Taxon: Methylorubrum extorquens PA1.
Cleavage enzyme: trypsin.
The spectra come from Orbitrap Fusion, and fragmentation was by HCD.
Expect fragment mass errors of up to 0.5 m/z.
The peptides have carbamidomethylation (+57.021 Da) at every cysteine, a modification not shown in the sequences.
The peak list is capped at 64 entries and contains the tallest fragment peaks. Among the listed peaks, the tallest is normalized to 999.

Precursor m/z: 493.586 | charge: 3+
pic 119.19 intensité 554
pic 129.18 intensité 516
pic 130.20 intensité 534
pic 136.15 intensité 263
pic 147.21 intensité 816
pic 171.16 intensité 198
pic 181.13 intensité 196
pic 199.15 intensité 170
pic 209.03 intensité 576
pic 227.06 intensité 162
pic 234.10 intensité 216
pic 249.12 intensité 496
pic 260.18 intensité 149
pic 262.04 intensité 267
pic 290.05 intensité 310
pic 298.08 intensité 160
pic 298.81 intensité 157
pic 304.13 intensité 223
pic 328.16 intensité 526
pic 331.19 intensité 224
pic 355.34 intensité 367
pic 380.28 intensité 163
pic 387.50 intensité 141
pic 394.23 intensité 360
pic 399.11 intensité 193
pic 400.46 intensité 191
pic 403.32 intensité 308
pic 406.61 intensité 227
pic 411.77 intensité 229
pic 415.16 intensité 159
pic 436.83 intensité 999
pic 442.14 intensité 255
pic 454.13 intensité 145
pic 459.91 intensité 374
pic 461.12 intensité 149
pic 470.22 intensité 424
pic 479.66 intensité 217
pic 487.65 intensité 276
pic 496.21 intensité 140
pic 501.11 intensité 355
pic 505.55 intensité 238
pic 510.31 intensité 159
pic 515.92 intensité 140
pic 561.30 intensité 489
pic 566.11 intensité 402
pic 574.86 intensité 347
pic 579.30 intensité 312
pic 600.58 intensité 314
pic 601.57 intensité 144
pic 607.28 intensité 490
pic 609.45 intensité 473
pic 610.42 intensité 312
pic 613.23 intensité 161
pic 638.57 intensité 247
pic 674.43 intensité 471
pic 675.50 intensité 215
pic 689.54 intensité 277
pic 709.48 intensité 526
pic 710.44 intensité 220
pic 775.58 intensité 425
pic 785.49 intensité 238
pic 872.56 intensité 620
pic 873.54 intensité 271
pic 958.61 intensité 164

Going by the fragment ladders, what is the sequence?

The uncharged mass of the precursor at m/z 493.586 (3+) is 1477.736 Da.

Take water plus a proton (19.018) as the start and read the y series from the C-terminus:
y1 147.21: +128.19 = K/Q
y2 260.18: +112.97 = L/I
y3 331.19: +71.01 = A
y5 561.30: +230.11 = a gap, perhaps D + D, or E + T, or M + V
y6 674.43: +113.13 = L/I
y7 775.58: +101.15 = T
y8 872.56: +96.98 = P
From the last y ion up to MH+: 606.18 = a stretch of undetermined residues

b ladder from the N-terminus, baseline proton = 1.007:
b2 262.04: +261.03 = a gap, perhaps C(+57.02) + T, or F + N, or M(+15.99) + N
b3 399.11: +137.07 = H
b4 470.22: +71.11 = A
b5 607.28: +137.06 = H

These singly charged ions give only part of the sequence: <gap 261.03>HAHPTL<gap 230.11>AL(K/Q). Any L could be I.

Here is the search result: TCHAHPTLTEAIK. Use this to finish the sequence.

261.03: TC[Carbamidomethyl], 261.078 by calculation
230.11: TE, 230.090 by calculation
Total: 1477.735 Da calculated, 1477.736 Da from the precursor.

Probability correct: 99%
Assignments: {"129.18": "y1-H2O", "147.21": "y1", "234.10": "a2", "260.18": "y2", "262.04": "b2", "304.13": "b5++", "331.19": "y3", "399.11": "b3", "403.32": "b7++", "436.83": "y8++", "459.91": "b8++", "470.22": "b4", "487.65": "parent-H2O+++", "505.55": "y9++", "510.31": "b9++", "561.30": "y5", "574.86": "b10++", "607.28": "b5", "609.45": "y11++", "674.43": "y6", "675.50": "y6 M+1", "689.54": "y12++", "775.58": "y7", "872.56": "y8", "873.54": "y8 M+1"}